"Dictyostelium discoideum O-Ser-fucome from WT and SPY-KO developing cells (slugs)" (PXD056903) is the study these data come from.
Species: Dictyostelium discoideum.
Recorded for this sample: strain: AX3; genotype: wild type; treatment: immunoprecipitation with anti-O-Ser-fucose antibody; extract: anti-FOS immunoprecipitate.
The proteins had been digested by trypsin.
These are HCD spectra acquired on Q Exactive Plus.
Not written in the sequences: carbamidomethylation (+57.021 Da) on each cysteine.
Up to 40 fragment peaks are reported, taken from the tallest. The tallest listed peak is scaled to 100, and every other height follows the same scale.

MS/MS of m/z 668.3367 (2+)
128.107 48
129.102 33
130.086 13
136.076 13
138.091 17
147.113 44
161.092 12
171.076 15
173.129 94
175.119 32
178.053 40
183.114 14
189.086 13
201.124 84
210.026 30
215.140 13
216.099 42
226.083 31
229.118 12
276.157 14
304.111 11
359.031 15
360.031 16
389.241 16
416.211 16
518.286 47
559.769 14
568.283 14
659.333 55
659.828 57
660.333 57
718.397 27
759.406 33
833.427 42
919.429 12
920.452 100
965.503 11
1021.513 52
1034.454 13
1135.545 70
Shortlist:
- VTNTSDTVELEK | 0.99
Modified residues: none | Protein match: Uncharacterized protein (DDB_G0272502, Q8T268) | Residues: 164-175 | Species: Dictyostelium discoideum
Peak identities:
920.45	y8
173.13	a2
201.12	b2
1135.55	y10
659.83	precursor-NH3 2+
659.33	precursor-H2O 2+
1021.51	y9
518.29	y4
147.11	y1
833.43	y7
216.10	internal TN
129.10	y1-H2O
718.40	y6
389.24	y3
416.21	b4
276.16	y2
568.28	y10 2+
183.11	b2-H2O
559.77	y10-NH3 2+
130.09	y1-NH3
229.12	internal VE
Probably co-isolated: TSNDCVQELDR (2+), giving y1 175.12, b2 189.09, y5 660.33, y6 759.41, y7 919.43, y8 1034.45